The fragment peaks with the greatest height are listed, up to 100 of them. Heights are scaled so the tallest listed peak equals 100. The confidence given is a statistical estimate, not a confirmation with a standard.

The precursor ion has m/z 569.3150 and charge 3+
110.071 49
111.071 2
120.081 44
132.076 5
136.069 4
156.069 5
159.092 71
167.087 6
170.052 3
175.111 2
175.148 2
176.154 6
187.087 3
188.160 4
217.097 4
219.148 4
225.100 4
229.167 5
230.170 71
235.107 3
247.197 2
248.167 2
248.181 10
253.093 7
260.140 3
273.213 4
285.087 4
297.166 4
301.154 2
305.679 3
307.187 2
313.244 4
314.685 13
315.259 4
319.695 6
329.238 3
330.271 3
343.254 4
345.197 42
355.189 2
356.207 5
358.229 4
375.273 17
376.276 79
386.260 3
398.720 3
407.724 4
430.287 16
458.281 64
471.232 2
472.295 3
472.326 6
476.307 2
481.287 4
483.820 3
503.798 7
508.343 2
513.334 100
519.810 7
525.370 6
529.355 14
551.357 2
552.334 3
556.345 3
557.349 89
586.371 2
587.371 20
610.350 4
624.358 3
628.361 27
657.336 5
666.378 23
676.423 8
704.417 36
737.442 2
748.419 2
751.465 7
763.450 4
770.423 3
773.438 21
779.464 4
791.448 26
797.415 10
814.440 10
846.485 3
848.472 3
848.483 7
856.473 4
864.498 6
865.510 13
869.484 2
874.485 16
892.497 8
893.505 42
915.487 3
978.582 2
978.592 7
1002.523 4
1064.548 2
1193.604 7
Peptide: [TMT6plex]-DLVFSTWDHK[TMT6plex]
ID confidence: 0.99
Other possibilities: none found
Modifications: a TMT 6/10/11-plex tag on the N-terminus and a TMT 6/10/11-plex tag on K10 | Chemical formula: C74[13C]8H122N16[15N]2O21 | Calculated monoisotopic mass: 1704.9241 Da | Error: -0.5 ppm | Matched intensity: 71% | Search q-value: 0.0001 | From protein: Angiopoietin-related protein 3 (ANGPTL3, Q9Y5C1) | Location: 378-387 | Precursor neutral mass: 1704.923 Da | Stretches of unproven order: none
Identified fragments: 110.071 [Imm-H], 120.081 [Imm-F], 159.092 [Imm-W], 217.097 [internal FS-H2O], 225.100 [internal DH-CO], 230.170 [intact tag], 235.107 [internal FS], 253.093 [internal DH], 305.679 [y3-H2O(2+)], 314.685 [y3(2+)], 345.197 [b1], 376.276 [y1], 398.720 [y4-H2O(2+)], 407.724 [y4(2+)], 430.287 [a2], 458.281 [b2], 513.334 [y2], 529.355 [a3], 557.349 [b3], 610.350 [y3-H2O], 628.361 [y3], 676.423 [a4], 704.417 [b4], 763.450 [a5], 773.438 [b5-H2O], 791.448 [b5], 797.415 [y4-NH3], 814.440 [y4], 864.498 [a6], 874.485 [b6-H2O], 892.497 [b6], 915.487 [y5], 1002.523 [y6], 1193.604 [b8]

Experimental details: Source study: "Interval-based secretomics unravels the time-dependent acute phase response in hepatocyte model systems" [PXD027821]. Sample organism: Homo sapiens. Sample details: material: secretome (cell culture supernatant). The peptides result from digestion with trypsin. The measurements were made on Q Exactive.